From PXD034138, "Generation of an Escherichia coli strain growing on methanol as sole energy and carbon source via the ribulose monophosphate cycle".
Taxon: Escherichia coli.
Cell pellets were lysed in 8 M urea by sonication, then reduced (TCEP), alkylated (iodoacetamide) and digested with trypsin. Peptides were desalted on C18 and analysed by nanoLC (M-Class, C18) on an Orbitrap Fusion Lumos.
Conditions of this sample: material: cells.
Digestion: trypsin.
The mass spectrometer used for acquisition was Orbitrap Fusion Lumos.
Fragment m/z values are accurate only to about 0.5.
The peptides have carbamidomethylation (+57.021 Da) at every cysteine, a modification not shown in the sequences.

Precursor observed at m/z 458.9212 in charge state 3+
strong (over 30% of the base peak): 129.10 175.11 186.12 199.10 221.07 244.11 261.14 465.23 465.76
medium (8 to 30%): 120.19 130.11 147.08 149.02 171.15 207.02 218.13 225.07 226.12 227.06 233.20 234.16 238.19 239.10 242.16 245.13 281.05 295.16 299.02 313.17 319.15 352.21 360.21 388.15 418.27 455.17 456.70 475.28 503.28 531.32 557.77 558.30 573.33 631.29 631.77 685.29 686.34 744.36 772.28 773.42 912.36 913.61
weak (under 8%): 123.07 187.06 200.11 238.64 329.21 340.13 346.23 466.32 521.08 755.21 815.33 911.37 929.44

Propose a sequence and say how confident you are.
LFGKPEIDGSRR [99%]

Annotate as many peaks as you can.
120.19  F immonium
175.11  y1
233.20  a2
238.19  y4²⁺
261.14  b2
313.17  y2-H2O
352.21  y6²⁺
418.27  y3
465.23  y8²⁺
475.28  y4
557.77  y10²⁺
573.33  y5-NH3
631.29  y11²⁺
815.33  y7-NH3
911.37  y8-H2O
929.44  y8

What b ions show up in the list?
b2.

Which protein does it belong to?
Formate-dependent phosphoribosylglycinamide formyltransferase (purT, Q8XCJ9), residues 352 to 363.

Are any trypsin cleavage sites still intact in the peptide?
The peptide has 1, after R11.